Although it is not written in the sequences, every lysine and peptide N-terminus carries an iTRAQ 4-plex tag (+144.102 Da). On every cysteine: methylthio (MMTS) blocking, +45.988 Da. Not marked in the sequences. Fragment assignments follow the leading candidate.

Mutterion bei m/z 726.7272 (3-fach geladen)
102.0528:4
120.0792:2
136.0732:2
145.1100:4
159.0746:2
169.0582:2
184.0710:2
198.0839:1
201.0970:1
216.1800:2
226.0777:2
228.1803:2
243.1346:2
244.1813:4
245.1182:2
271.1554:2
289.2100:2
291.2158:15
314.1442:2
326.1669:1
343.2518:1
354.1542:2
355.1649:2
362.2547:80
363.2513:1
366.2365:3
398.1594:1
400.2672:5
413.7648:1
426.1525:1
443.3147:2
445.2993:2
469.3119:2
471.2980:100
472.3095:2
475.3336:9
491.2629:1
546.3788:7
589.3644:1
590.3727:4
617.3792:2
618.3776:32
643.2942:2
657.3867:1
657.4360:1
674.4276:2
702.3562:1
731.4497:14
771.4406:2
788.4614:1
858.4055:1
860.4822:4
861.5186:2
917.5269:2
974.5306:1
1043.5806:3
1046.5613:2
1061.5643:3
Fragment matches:
mz,ion
291.2158,y1 +K
362.2547,y2 +A
475.3336,y3 +I
546.3788,y4 +A
674.4276,y5 +Q
788.4614,y6 +N
1046.5613,y8 +EE
244.1813,b1 +V
343.2518,b2 +V
400.2672,b3 +G
471.2980,b4 +A
618.3776,b5 +F
731.4497,b6 +L
917.5269,b8 +EG
974.5306,b9 +G
1061.5643,b10 +S
771.4406,y6-17
1043.5806,b10-18
216.1800,a1
159.0746,internal SA
243.1346,internal LE
314.1442,internal NQA
120.0792,imm F
145.1100,whole tag
Call: VVGAFLEGGSAEENQAIAK (confidence 0.99)
Mods: only the fixed ones
Calculated monoisotopic mass: 2177.1572 Da
Error: +1.2 ppm
Matched intensity: 83%
Cleavages seen: 16 of 18
Protein match: monodehydroascorbate reductase (NADH) (COLO4_29787, A0A1R3HD85)
Taxon: Corchorus olitorius

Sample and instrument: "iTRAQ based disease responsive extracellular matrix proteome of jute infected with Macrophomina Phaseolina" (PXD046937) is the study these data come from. Source species: Corchorus olitorius. Sample details: run type: fraction series; material: seedling extracellular matrix; extract: CaCl2-extracted cell wall proteins; itraq mix: uninfected control (114), Macrophomina phaseolina infected 24 h (115), 48 h (116), 96 h (117); fraction: SCX fraction 3. Proteolytic enzyme: trypsin. MS used: TripleTOF 6600.